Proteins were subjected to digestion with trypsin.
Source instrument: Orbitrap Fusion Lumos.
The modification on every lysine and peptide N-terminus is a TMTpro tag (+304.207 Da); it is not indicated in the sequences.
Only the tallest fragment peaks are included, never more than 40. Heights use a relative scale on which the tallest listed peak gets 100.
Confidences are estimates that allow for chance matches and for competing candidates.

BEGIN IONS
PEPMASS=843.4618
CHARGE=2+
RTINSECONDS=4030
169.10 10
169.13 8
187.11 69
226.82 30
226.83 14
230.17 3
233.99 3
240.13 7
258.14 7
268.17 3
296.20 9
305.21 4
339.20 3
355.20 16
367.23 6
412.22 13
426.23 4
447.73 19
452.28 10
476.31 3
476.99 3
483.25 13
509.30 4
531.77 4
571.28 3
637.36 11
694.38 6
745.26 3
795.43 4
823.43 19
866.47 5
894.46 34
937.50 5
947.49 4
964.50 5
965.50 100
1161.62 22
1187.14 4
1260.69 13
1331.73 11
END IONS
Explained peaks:
| m/z | ion |
|---|---|
| 169.10 | y(2)-H2O |
| 187.11 | y(2) |
| 240.13 | y(3)-H2O |
| 258.14 | y(3) |
| 268.17 | int APV |
| 296.20 | int PVV |
| 305.21 | whole tag |
| 339.20 | int AAPV |
| 355.20 | y(4) |
| 367.23 | int APVV |
| 426.23 | y(5) |
| 452.28 | b(1) |
| 509.30 | b(2) |
| 637.36 | b(3) |
| 694.38 | b(4) |
| 795.43 | a(5) |
| 823.43 | b(5) |
| 866.47 | a(6) |
| 894.46 | b(6) |
| 937.50 | a(7) |
| 947.49 | b(7)-H2O |
| 965.50 | b(7) |
| 1161.62 | b(9) |
| 1260.69 | b(10) |
| 1331.73 | b(11) |
Proposed sequence: FGQGEAAPVVAPAPA
Assignment confidence: secure, 99%
Modified residues: only the fixed ones | Calculated mass: 1684.9109 Da | Precursor error: -1.1 ppm | Explained intensity: 75% | Measured neutral mass: 1684.909 Da